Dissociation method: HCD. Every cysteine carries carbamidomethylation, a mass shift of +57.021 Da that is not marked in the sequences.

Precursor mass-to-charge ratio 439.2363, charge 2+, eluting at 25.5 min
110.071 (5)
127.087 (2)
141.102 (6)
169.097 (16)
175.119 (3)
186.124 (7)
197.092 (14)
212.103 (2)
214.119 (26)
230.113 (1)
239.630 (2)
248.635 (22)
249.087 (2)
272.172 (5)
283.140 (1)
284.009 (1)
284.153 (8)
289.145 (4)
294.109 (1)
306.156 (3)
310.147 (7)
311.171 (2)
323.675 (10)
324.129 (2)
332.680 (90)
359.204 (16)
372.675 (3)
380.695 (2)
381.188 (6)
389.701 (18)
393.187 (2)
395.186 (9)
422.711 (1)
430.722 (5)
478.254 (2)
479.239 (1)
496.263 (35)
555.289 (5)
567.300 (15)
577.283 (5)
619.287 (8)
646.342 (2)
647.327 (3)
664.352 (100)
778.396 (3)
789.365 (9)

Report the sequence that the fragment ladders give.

Precursor record: m/z 439.2363 | charge 2+ | neutral mass 876.458 Da.

y series, reading in from the C-terminus, initial value water plus a proton (19.018):
y1 175.119: +156.101 = R
y2 272.172: +97.053 = P
y3 359.204: +87.032 = S
y4 496.263: +137.059 = H
y5 567.300: +71.037 = A
y6 664.352: +97.052 = P
y7 778.396: +114.044 = N
Final y -> MH+: 99.07 = V

b series, N-terminal end first, starting from the mass of a proton (1.007):
b2 214.119: +213.112 = a gap that fits G + R, or N + V (order open)
b3 311.171: +97.052 = P

With a calculated mass of 876.457 Da, VNPAHSPR is the matched peptide.

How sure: 99%
Fragment assignments: 110.07 (imm H) | 141.10 (int(PA-CO)) | 169.10 (int(PA)) | 175.12 (y1) | 186.12 (a2) | 197.09 (b2-NH3) | 212.10 (int(NP)) | 214.12 (b2) | 239.63 (y4-H2O(2+)) | 248.64 (y4(2+)) | 272.17 (y2) | 283.14 (int(NPA)) | 284.15 (y5(2+)) | 306.16 (int(PAH)) | 311.17 (b3) | 323.68 (y6-H2O(2+)) | 332.68 (y6(2+)) | 359.20 (y3) | 380.70 (y7-H2O(2+)) | 381.19 (y7-NH3(2+)) | 389.70 (y7(2+)) | 393.19 (int(PAHS)) | 430.72 (parent-NH3(2+)) | 478.25 (y4-H2O) | 479.24 (y4-NH3) | 496.26 (y4) | 567.30 (y5) | 646.34 (y6-H2O) | 647.33 (y6-NH3) | 664.35 (y6) | 778.40 (y7)